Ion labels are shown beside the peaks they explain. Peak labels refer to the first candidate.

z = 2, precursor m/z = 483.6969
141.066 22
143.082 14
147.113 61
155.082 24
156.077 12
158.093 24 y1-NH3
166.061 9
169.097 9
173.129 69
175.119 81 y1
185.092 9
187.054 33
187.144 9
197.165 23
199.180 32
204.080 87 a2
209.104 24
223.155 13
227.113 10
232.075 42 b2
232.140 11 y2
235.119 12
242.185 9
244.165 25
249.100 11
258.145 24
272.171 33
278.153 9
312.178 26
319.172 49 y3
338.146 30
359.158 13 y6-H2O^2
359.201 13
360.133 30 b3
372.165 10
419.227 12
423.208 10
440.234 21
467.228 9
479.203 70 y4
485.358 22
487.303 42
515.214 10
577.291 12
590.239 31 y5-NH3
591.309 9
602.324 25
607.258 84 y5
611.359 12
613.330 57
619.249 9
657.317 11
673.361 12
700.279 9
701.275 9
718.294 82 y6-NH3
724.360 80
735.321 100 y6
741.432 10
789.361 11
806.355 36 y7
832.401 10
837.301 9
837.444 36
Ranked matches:
- C(cam)AQQC(cam)SGR (confident)
PTMs: carbamidomethylation on C1 and carbamidomethylation on C5
Mass error: -1.5 ppm
Explained intensity: 42%
Neutral mass: 965.379 Da
Order not fixed by the main ion series: none

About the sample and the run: The sample was sourced from Homo sapiens. Conditions of this sample: material: cells; genotype: wild type EGFR; extract: EGFR immunoprecipitate; method: AP-MS, Q Exactive. Frag. method: HCD.